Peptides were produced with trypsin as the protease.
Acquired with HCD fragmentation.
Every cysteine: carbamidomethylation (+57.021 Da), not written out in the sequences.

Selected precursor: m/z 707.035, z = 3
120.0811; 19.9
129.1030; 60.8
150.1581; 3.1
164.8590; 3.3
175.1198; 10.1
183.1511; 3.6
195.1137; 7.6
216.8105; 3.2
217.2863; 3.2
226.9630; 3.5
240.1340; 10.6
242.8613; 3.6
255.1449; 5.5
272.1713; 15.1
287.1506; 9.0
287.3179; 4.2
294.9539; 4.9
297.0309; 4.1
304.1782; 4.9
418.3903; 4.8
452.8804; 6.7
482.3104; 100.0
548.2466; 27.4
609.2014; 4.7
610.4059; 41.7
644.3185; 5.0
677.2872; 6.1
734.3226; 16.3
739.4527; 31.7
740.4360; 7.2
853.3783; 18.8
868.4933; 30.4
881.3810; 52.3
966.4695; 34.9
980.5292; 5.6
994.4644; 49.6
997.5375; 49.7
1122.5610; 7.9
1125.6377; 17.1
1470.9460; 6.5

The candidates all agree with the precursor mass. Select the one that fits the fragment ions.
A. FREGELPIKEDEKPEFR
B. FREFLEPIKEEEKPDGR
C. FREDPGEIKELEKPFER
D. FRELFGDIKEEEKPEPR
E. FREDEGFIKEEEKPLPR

Which one? E, FREDEGFIKEEEKPLPR.

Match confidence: 99%
Peak assignments: 175.1198 y1; 272.1713 y2; 482.3104 y4; 610.4059 y5; 739.4527 y6; 868.4933 y7; 997.5375 y8; 1125.6377 y9; 304.1782 b2; 548.2466 b4; 677.2872 b5; 734.3226 b6; 881.3810 b7; 994.4644 b8; 1122.5610 b9; 255.1449 y2-NH3; 287.1506 b2-NH3; 966.4695 a8; 120.0811 imm. F